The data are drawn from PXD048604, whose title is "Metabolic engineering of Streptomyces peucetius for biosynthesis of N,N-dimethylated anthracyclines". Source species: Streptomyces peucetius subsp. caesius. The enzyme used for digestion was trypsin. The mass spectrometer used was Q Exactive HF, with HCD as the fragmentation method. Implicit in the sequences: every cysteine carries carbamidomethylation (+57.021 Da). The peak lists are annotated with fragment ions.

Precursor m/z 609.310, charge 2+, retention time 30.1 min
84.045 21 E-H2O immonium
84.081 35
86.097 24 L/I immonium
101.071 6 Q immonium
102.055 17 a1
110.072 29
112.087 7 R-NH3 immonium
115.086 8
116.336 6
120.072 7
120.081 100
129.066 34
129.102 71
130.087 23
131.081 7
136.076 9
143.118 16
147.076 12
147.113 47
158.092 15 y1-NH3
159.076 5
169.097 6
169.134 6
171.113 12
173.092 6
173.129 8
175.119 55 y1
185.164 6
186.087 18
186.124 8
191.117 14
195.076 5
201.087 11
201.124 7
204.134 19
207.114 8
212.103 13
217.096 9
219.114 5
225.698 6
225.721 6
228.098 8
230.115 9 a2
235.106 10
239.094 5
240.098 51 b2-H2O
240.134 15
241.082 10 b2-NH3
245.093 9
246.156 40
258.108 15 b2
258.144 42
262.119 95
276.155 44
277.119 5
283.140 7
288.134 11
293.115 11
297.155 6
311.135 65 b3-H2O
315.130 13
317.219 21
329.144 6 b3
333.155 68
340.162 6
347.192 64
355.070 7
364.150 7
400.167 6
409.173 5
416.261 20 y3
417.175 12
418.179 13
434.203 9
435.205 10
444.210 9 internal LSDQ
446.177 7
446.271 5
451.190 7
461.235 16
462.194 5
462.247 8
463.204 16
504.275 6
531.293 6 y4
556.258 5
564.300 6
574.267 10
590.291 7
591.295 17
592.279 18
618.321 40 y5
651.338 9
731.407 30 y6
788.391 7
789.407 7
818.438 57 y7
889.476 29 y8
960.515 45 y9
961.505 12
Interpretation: EQAASLSDQLR
Posterior probability: 0.99
Molecular formula: C49H84N16O20
Intensity explained: 29%
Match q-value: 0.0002
Source protein: uroporphyrinogen-III C-methyltransferase (OGH68_20800, A0ABY6I9I9)
Taxon: Streptomyces peucetius
Observed mass: 1216.605 Da